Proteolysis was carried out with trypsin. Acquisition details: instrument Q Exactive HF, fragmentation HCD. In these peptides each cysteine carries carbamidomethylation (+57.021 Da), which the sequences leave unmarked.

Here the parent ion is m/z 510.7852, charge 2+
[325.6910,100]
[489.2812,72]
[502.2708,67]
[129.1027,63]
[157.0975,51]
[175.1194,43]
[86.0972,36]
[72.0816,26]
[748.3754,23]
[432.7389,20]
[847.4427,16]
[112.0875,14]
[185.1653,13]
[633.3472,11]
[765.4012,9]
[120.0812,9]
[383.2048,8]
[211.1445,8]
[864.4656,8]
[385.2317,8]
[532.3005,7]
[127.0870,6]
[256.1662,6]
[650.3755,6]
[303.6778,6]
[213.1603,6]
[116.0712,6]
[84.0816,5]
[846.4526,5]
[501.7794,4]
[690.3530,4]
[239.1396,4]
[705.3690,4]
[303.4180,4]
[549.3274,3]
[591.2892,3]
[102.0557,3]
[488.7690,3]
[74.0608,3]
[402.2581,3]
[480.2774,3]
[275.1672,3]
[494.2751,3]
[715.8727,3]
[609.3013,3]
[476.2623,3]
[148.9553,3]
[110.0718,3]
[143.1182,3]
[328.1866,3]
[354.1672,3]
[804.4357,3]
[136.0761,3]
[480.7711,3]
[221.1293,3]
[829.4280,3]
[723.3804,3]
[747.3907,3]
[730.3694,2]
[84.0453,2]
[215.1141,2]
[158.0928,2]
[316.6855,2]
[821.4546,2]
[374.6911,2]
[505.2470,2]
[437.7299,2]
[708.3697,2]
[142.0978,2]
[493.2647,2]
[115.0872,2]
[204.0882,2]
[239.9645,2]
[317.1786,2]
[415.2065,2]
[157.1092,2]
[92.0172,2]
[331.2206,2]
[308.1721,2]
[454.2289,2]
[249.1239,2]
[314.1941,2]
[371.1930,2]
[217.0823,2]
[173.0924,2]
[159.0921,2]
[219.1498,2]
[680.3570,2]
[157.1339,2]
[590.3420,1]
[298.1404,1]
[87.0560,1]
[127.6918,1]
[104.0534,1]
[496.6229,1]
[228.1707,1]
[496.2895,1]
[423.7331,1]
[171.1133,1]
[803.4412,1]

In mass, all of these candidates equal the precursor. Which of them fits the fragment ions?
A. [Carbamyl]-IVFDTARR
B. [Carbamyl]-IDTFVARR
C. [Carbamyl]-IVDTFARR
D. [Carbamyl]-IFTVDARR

C; [Carbamyl]-IVDTFARR. Matched b and y ions by option: 12 for A, 9 for B, 16 for C and 9 for D.

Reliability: fairly confident
Fragment assignments:
| m/z | ion |
|---|---|
| 325.6910 | y5^2 |
| 502.2708 | prec-17^2 |
| 129.1027 | a1 |
| 157.0975 | b1 |
| 175.1194 | y1 |
| 86.0972 | imm L/I |
| 72.0816 | imm V |
| 748.3754 | y6-17 |
| 432.7389 | y7^2 |
| 847.4427 | y7-17 |
| 112.0875 | imm R-17 |
| 633.3472 | y5-17 |
| 765.4012 | y6 |
| 120.0812 | imm F |
| 383.2048 | y6^2 |
| 864.4656 | y7 |
| 385.2317 | y3-17 |
| 532.3005 | y4-17 |
| 256.1662 | b2 |
| 650.3755 | y5 |
| 846.4526 | b7 |
| 501.7794 | prec-18^2 |
| 690.3530 | b6 |
| 549.3274 | y4 |
| 74.0608 | imm T |
| 402.2581 | y3 |
| 275.1672 | y4^2 |
| 476.2623 | internal-TFAR |
| 221.1293 | internal-TF-28 |
| 829.4280 | b7-17 |
| 747.3907 | y6-18 |
| 158.0928 | y1-17 |
| 316.6855 | y5-18^2 |
| 374.6911 | y6-17^2 |
| 317.1786 | y5-17^2 |
| 157.1092 | y1-18 |
| 331.2206 | y2 |
| 454.2289 | b4-18 |
| 249.1239 | internal-TF |
| 314.1941 | y2-17 |
| 371.1930 | b3 |
| 217.0823 | internal-DT |
| 228.1707 | a2 |